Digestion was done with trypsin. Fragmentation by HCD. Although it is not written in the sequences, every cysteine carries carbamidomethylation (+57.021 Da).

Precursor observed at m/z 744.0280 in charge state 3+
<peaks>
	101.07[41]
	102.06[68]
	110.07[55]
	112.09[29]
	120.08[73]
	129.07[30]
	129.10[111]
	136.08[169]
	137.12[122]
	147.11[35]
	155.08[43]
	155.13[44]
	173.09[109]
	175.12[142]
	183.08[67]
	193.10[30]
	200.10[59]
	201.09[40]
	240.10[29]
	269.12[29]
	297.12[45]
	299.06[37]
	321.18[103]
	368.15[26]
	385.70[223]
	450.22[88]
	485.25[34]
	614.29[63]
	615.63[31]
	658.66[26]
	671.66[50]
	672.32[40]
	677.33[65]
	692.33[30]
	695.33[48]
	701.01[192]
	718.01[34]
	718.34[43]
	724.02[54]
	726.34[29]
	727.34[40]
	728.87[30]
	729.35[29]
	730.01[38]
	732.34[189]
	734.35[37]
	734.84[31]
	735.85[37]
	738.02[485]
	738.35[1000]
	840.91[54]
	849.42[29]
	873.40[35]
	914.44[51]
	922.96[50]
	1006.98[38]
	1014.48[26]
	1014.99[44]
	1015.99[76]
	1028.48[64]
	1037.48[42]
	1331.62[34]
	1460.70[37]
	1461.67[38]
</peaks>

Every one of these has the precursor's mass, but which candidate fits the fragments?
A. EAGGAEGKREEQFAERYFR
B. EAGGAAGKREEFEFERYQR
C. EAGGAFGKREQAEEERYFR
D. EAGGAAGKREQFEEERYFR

Best fit: C

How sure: 0.99
Explained peaks: immonium Q at 101.07 | a1 at 102.06 | immonium R-NH3 at 112.09 | immonium F at 120.08 | internal-AG at 129.07 | immonium Y at 136.08 | a2 at 173.09 | y1 at 175.12 | b2-H2O at 183.08 | internal-QA at 200.10 | b2 at 201.09 | b3-H2O at 240.10 | b4-H2O at 297.12 | y4²⁺ at 321.18 | b5-H2O at 368.15 | y5²⁺ at 385.70 | y6²⁺ at 450.22 | y3 at 485.25 | y9²⁺ at 614.29 | y17³⁺ at 677.33 | y18³⁺ at 701.01 | b8 at 718.34 | precursor-H2O³⁺ at 738.02 | precursor-NH3³⁺ at 738.35 | y13-NH3²⁺ at 840.91 | y13²⁺ at 849.42 | b16²⁺ at 873.40 | y14-NH3²⁺ at 914.44 | y14²⁺ at 922.96 | y17-NH3²⁺ at 1006.98 | y7 at 1028.48 | b13 at 1331.62 | b14 at 1460.70